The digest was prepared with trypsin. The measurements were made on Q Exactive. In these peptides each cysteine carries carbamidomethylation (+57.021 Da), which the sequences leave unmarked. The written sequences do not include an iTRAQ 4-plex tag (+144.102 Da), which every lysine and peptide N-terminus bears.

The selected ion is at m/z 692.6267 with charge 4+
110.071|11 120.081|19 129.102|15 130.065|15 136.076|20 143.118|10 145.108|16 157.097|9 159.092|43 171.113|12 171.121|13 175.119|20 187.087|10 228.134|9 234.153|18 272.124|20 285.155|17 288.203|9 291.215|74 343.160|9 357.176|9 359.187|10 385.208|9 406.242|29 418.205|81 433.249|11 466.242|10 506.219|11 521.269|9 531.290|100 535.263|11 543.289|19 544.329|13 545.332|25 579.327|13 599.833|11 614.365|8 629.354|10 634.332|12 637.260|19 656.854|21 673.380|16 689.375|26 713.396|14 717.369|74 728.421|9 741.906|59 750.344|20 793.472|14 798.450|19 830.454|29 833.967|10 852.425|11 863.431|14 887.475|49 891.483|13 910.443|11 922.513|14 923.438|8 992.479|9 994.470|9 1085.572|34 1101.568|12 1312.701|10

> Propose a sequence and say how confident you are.
GTDLWLGVDALGLNIYEKDDK
Conf.: 0.99

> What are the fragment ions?
int(GV-CO)	129.102
imm Y	136.076
int(LG-CO)	143.118
cleaved tag	145.108
int(GV)	157.097
imm W	159.092
int(LG)	171.113
int(LN)	228.134
int(GVD)	272.124
int(GLN)	285.155
y1	291.215
int(GVDA)	343.160
int(DALG)	357.176
int(LGVD)	385.208
y2	406.242
b3	418.205
y3	521.269
b4	531.290
y6 2+	543.289
y7 2+	599.833
y8 2+	656.854
a5	689.375
y9 2+	713.396
b5	717.369
y10 2+	741.906
y4	793.472
y11 2+	798.450
b6	830.454
y12 2+	833.967
b7	887.475
y13 2+	891.483
y5	922.513
y6	1085.572
b9	1101.568
y8	1312.701

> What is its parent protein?
Ezrin (Ezr, P26040), residues 213 to 233.

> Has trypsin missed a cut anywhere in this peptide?
The number of missed sites is 1: after K18.